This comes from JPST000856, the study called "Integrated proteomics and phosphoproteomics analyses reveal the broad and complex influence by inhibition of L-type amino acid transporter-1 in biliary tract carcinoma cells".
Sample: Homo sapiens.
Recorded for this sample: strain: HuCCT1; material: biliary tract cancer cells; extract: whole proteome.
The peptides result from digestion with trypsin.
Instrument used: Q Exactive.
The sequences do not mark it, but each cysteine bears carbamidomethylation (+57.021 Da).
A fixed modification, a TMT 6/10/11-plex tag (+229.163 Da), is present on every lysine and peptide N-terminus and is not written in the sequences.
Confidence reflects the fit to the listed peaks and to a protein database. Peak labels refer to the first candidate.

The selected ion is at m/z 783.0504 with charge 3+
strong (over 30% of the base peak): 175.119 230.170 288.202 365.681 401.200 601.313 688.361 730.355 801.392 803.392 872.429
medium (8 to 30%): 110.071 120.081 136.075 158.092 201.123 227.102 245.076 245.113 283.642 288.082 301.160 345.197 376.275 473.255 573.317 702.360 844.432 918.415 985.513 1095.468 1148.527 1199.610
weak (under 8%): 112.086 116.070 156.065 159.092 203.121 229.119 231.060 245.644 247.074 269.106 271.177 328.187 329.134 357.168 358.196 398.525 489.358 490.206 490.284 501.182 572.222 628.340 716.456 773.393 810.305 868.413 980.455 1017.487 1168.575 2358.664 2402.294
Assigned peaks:
- 175.12: y1 +R
- 288.20: y2 +L
- 688.36: y6
- 803.39: y7 +D
- 918.42: y8 +N(+0.98)
- 1017.49: y9 +V
- 1148.53: y10 +M
- 345.20: b1 +D
- 473.26: b2 +Q
- 601.31: b3 +Q
- 730.36: b4 +E
- 801.39: b5 +A
- 872.43: b6 +A
- 985.51: b7 +L
- 1199.61: b9 +VD
- 158.09: y1-NH3
- 271.18: y2-NH3
- 573.32: a3
- 702.36: a4
- 773.39: a5
- 844.43: a6
- 201.12: VE-CO internal
- 229.12: VE internal
- 231.06: N(+0.98)D internal
- 245.08: ED internal
- 247.07: DM internal
- 288.08: N(+0.98)DG internal
- 328.19: LVD internal
- 112.09: immonium R-NH3
- 230.17: intact tag
Top candidate: DQQEAALVDMVN(+0.98)DGVEDLR
Match probability: 0.99
Alternative assignments: none found
Modifications: deamidation on N12; Error: +3.5 ppm; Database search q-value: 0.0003; Protein's organism: Homo sapiens